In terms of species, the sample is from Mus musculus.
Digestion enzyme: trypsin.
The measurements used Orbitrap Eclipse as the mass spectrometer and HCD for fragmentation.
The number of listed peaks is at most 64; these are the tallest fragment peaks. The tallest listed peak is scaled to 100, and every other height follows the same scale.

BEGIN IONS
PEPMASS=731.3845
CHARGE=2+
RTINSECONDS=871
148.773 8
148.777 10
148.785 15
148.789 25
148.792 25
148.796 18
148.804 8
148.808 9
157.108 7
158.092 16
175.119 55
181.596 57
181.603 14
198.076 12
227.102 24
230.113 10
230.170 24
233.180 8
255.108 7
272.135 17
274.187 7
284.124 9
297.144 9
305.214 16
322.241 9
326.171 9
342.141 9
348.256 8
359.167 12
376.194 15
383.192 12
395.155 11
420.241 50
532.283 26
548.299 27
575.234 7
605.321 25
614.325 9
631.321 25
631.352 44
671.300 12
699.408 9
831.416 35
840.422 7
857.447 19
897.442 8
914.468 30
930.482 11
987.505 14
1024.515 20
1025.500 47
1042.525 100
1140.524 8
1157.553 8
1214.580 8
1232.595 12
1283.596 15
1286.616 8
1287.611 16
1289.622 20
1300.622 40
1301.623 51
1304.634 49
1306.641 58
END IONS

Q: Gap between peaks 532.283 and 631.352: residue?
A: The spacing of 99.069 matches valine (V), whose residue mass is 99.068.

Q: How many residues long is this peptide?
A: 11 amino acid residues.

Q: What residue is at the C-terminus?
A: Arginine (R).

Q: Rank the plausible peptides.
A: [TMTpro]-DQGPEVGVSNR
ID confidence: very high

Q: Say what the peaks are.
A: y1-H2O at 157.108, y1-NH3 at 158.092, y1 at 175.119, internal PE at 227.102, y2-NH3 at 272.135, internal GPE at 284.124, intact tag at 305.214, internal PEV at 326.171, y3-NH3 at 359.167, y3 at 376.194, internal GPEV at 383.192, b1 at 420.241, y5 at 532.283, b2 at 548.299, b3 at 605.321, y6-NH3 at 614.325, y6 at 631.352, b5 at 831.416, y8-NH3 at 840.422, y8 at 857.447, y9-NH3 at 897.442, y9 at 914.468, b6 at 930.482, b7 at 987.505, y10-H2O at 1024.515, y10-NH3 at 1025.500, y10 at 1042.525

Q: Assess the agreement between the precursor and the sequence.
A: The theoretical m/z is 731.3845, which gives an error of 0.0 ppm.

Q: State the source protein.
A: Sulfate anion transporter 1 (Slc26a1, P58735), residues 579 to 589.

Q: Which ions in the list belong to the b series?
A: b1, b2, b3, b5, b6 and b7.